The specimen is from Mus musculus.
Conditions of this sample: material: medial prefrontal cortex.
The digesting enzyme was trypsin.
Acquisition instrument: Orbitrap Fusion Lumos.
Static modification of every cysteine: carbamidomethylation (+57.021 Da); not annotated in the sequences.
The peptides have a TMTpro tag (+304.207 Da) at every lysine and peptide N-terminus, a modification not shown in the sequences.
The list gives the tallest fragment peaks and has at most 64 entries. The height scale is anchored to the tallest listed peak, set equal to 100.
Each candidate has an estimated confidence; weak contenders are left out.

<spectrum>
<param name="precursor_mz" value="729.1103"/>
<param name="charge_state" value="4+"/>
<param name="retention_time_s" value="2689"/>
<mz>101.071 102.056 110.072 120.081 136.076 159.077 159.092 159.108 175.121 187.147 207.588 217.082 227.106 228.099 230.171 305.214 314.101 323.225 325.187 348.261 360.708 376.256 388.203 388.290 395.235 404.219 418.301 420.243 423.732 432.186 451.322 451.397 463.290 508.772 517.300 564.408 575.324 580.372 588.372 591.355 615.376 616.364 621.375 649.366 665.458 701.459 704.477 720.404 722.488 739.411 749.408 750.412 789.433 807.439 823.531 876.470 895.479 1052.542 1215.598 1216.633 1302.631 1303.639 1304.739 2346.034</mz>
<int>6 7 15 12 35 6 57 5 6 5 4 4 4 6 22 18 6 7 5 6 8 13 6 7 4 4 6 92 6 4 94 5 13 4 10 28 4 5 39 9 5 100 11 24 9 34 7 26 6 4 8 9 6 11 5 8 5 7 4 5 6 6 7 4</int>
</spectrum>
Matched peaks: immonium E at 102.056; immonium Y at 136.076; immonium W at 159.092; a1 at 348.261; b1 at 376.256; y1 at 451.322; b2 at 463.290; y2 at 564.408; a3 at 621.375; b3 at 649.366; y3 at 665.458; y4-H2O at 704.477; b4 at 720.404; y4 at 722.488; b5-H2O at 789.433; b5 at 807.439; y5 at 823.531; b6-H2O at 876.470; b8 at 1052.542; b9 at 1215.598
Potential peptides: {"ASWASSTGYWGEDSEGDTGTIK": "confident, 99%"}
Molecular formula: C115[13C]14H191N27[15N]4O45
Error: +5.5 ppm
Intensity explained: 41%
Bonds covered: 12 of 21
Source protein: Rap guanine nucleotide exchange factor 2 (Rapgef2, Q8CHG7)
Location: 1323-1344
Neutral mass: 2912.412 Da